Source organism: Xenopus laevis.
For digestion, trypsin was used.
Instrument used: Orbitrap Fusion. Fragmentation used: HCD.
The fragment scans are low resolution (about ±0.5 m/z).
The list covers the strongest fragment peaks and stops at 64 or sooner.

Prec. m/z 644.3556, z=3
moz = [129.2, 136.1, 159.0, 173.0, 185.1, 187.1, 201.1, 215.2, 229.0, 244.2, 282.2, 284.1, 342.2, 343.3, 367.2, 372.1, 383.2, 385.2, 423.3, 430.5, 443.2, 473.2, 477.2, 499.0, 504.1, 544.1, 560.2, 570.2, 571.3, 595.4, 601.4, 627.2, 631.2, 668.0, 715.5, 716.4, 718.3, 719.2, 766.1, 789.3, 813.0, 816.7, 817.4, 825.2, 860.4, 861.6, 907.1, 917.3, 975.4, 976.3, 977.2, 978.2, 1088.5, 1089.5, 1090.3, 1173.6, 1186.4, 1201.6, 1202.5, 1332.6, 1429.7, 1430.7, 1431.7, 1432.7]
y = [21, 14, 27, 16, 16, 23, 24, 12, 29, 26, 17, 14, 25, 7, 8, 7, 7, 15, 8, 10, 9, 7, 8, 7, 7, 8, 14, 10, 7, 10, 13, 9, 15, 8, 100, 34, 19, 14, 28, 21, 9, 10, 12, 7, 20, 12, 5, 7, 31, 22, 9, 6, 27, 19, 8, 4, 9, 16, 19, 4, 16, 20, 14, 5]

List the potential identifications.
VSLTTPMLIDAASASTKPK (prob. 0.99)

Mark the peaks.
244.2 (y2), 372.1 (y3), 473.2 (y4), 560.2 (y5), 631.2 (y6), 718.3 (y7), 789.3 (y8), 860.4 (y9), 430.5 (y9²⁺), 975.4 (y10), 1088.5 (y11), 1201.6 (y12), 601.4 (y12²⁺), 1332.6 (y13), 1429.7 (y14), 715.5 (y14²⁺), 477.2 (y14³⁺), 766.1 (y15²⁺), 816.7 (y16²⁺), 187.1 (b2), 201.1 (b4²⁺), 383.2 (b4-H2O), 159.0 (a2), 861.6 (y9+i), 976.3 (y10+i), 1089.5 (y11+i)